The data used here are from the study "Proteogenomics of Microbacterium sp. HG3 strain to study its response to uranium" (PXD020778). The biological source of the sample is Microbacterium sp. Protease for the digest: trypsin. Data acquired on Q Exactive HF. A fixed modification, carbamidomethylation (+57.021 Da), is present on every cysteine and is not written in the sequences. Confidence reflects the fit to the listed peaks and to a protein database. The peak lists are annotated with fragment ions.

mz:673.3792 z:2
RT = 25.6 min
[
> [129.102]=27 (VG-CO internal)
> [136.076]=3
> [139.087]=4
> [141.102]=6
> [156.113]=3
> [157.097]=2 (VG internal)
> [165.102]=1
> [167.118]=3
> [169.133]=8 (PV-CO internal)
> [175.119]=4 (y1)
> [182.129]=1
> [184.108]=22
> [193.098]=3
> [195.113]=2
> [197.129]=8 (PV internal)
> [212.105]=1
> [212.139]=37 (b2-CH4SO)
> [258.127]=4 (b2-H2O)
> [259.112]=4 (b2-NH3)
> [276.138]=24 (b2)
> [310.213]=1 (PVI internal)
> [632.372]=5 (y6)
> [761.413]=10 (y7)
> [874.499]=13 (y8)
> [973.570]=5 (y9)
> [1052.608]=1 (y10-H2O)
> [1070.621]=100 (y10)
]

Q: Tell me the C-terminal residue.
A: Arginine, written R.

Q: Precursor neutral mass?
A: Neutral mass: 1344.744 Da; formula: (m/z − 1.00728) × 2.

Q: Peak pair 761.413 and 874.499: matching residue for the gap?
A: The distance between the peaks is 113.086, which fits the residue mass of leucine or isoleucine (L/I), 113.084.

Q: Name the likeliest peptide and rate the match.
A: M[Oxidation]KPVIESTVGIR (very high, 99%)

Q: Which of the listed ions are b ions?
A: b2.

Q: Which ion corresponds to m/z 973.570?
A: Identity of m/z 973.570: y9 - the last 9 residues (VIESTVGIR), charge 1+.

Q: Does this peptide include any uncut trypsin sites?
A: Missed sites: 0.